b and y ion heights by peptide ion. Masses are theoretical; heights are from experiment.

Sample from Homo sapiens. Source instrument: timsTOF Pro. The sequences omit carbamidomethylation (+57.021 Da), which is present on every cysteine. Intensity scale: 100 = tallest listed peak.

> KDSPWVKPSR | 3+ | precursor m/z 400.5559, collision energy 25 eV
262.151	23	y2
331.161	49	b3
359.204	86	y3
435.253	47	y7++
469.758	48	b8++
478.769	75	y8++
487.299	95	y4
586.367	100	y5
614.293	21	b5
713.362	38	b6
772.446	56	y6
869.499	34	y7

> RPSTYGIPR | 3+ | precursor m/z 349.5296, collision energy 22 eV
254.161	45	b2
272.172	47	y2
341.193	44	b3
397.214	31	y7++
442.241	35	b4
442.277	100	y4
605.304	45	b5
605.341	41	y5
662.326	42	b6
775.410	37	b7
793.420	25	y7

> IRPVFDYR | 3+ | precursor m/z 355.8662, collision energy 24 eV
338.182	50	y2
453.209	29	y3
466.314	26	b4
476.754	100	y7++
600.278	16	y4
699.346	38	y5

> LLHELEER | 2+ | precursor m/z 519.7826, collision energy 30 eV
304.162	95	y2
364.234	47	b3
433.204	54	y3
493.277	100	b4
546.288	89	y4
606.361	53	b5
675.331	70	y5
735.404	42	b6
812.390	92	y6